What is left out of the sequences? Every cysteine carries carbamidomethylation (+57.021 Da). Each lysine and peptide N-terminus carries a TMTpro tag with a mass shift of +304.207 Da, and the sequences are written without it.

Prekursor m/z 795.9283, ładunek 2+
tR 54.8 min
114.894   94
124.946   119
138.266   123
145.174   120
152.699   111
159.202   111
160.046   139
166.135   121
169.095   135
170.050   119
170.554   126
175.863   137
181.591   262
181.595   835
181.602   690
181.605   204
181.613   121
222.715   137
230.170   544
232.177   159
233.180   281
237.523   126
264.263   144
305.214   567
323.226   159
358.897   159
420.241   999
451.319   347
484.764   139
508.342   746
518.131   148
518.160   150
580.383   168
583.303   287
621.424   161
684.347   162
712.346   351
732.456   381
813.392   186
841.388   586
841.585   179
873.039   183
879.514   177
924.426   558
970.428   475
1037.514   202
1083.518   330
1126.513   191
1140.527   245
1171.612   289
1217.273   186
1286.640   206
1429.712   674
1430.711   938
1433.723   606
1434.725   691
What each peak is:
m/z 451.319: y1 +K
m/z 508.342: y2 +G
m/z 621.424: y3 +I
m/z 879.514: y5 +ET(+27.99)
m/z 1171.612: y7 +YE
m/z 420.241: b1 +D
m/z 583.303: b2 +Y
m/z 712.346: b3 +E
m/z 841.388: b4 +E
m/z 970.428: b5 +T(+27.99)
m/z 1083.518: b6 +I
m/z 1140.527: b7 +G
m/z 732.456: y4-H2O
m/z 684.347: a3
m/z 813.392: a4
m/z 305.214: intact tag
Candidate: DYEET(+27.99)IGK
Assignment confidence: strong, 90%
PTMs: formylation on T5
Chemical formula: C58[13C]14H113N11[15N]4O24
Precursor mass error: -0.8 ppm
Bonds covered: 7 of 7
Source protein: Alpha-aminoadipic semialdehyde dehydrogenase (Aldh7a1, Q9DBF1)
Species: Mus musculus

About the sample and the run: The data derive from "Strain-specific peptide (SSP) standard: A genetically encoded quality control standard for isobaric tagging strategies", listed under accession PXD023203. The material is from Mus musculus. Mouse liver proteins digested with trypsin, peptides labelled with TMTpro 16-plex, pooled 1:1 across channels, C18 SPE; Orbitrap Eclipse LC-MS with hrMS2, SPS-MS3 or RTS-MS3 acquisition, with or without FAIMS. Sample details: material: liver; mixed channels: liver from 8 mouse strains (129S1/SvImJ, A/J, C57BL/6J, CAST/EiJ, NOD/ShiLtJ, NZO/HlLtJ, PWK/PhJ, WSB/EiJ). The enzyme used for digestion was trypsin. Instrument and fragmentation method: Orbitrap Eclipse, HCD.